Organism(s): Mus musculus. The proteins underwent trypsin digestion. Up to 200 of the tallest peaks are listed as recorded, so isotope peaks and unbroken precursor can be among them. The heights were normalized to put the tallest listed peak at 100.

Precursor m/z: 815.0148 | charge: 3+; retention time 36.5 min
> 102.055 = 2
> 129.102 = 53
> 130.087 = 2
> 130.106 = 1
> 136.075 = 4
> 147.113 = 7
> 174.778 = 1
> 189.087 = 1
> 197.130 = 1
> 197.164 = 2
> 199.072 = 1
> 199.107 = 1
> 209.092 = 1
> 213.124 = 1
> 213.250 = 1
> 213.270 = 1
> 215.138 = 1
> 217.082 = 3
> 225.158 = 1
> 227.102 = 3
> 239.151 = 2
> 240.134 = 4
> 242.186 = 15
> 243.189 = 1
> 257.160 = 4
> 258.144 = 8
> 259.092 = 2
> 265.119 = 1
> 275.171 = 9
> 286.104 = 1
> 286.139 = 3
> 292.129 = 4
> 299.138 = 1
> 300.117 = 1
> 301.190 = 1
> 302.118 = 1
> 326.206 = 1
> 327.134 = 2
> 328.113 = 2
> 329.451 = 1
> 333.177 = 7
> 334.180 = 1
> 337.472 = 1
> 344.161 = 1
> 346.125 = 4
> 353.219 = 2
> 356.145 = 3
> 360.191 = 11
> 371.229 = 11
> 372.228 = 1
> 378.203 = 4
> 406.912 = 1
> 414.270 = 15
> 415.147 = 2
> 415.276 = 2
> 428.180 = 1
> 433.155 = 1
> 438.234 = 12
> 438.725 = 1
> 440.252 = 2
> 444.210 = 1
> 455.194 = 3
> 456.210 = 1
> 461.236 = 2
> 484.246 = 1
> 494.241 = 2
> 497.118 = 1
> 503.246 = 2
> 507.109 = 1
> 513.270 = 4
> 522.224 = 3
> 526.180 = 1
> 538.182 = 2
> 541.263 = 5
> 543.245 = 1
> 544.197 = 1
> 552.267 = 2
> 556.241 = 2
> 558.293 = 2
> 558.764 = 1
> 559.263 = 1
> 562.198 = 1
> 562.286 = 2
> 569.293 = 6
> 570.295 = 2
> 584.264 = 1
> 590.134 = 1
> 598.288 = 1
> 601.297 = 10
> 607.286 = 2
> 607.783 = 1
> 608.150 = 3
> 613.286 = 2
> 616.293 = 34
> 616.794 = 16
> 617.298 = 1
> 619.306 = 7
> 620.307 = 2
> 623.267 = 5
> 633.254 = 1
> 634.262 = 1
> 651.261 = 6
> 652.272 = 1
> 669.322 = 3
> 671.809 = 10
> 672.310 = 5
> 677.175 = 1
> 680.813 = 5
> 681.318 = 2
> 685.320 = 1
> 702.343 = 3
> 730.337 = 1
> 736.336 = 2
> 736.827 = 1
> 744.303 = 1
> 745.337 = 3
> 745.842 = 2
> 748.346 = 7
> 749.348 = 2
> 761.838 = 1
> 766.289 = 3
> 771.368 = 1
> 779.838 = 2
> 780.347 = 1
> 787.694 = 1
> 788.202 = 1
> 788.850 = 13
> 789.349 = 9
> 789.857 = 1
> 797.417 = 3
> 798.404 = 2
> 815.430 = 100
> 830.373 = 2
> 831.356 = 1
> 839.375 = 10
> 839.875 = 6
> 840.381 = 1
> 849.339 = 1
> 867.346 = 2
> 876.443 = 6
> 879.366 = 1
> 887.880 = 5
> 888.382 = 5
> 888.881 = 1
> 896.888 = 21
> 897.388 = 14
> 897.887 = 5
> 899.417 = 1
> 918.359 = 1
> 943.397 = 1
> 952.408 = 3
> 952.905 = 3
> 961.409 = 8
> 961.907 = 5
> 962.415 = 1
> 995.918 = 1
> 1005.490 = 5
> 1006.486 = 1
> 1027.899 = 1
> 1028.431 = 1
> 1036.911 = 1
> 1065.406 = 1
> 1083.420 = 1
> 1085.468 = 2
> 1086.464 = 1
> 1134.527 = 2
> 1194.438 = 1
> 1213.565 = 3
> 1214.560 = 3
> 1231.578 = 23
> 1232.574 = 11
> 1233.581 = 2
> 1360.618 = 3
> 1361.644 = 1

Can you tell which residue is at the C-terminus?
K, that is, lysine.

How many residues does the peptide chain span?
It has 21 residues.

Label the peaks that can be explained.
E immonium 102.055; y1-H2O 129.102; y1-NH3 130.087; y1-H2O M+1 130.106; y1 147.113; internal-TS 189.087; internal-DT-H2O 199.072; internal-EP-CO 199.107; internal-EP-H2O 209.092; internal-DT 217.082; b2-NH3 225.158; internal-EP 227.102; b2 242.186; b2 M+1 243.189; y2-H2O 258.144; internal-EE 259.092; internal-EDT-H2O 328.113; y3 333.177; y3 M+1 334.180; internal-EDT 346.125; b3-H2O 353.219; internal-EEP 356.145; b3 371.229; b3 M+1 372.228; internal-EDTS 433.155; y8++ 438.725; y4-NH3 444.210; y4 461.236; y9-H2O++ 494.241; internal-C(triox)EDT 497.118; y9++ 503.246; b4 522.224; internal-KEC(triox)E 538.182; y10-H2O++ 558.764; y10-H2O++ M+1 559.263; y5 562.286; y6-H2O 601.297; y11-H2O++ 607.286; y11-H2O++ M+1 607.783; internal-PEEKE 613.286; y11++ 616.293; y11++ M+1 616.794; y11++ M+2 617.298; y6 619.306; y6 M+1 620.307; a5 623.267; b5-H2O 633.254; b5 651.261; y12-H2O++ 671.809; y12-H2O++ M+1 672.310; y12++ 680.813; y12++ M+1 681.318; y7-H2O 730.337; y13-H2O++ 736.336; y13-NH3++ 736.827; y13++ 745.337; y13++ M+1 745.842; y7 748.346; y7 M+1 749.348; b6 766.289; y14-H2O++ 779.838; y14-H2O++ M+1 780.347; y14++ 788.850; y14++ M+1 789.349; y14++ M+2 789.857; y15-H2O++ 830.373; y15++ 839.375; y15++ M+1 839.875; y15++ M+2 840.381; b7-H2O 849.339; b7 867.346; y8 876.443; y16-H2O++ 887.880; y16-H2O++ M+1 888.382; y16-H2O++ M+2 888.881; y16++ 896.888; y16++ M+1 897.388; y16++ M+2 897.887; y17-H2O++ 952.408; y17-H2O++ M+1 952.905; y17++ 961.409; y17++ M+1 961.907; y17++ M+2 962.415; y9 1005.490; y9 M+1 1006.486; y18-H2O++ 1027.899; y18++ 1036.911; b9-H2O 1065.406; b9 1083.420; y10 1134.527; b10-H2O 1194.438; y11-H2O 1213.565; y11-NH3 1214.560; y11 1231.578; y11 M+1 1232.574; y11 M+2 1233.581; y12 1360.618

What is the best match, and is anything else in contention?
LKEC(triox)EDTSEEPEEKEGTQGEK
Estimated confidence: very likely, 90%

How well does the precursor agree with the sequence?
Error in ppm: -0.1 (calculated m/z 815.0149).

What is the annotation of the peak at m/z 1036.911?
The peak at m/z 1036.911 belongs to y18++, i.e. the last 18 residues (CEDTSEEPEEKEGTQGEK), charge 2+.

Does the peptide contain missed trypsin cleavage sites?
Missed sites: 2, after K2 and K14.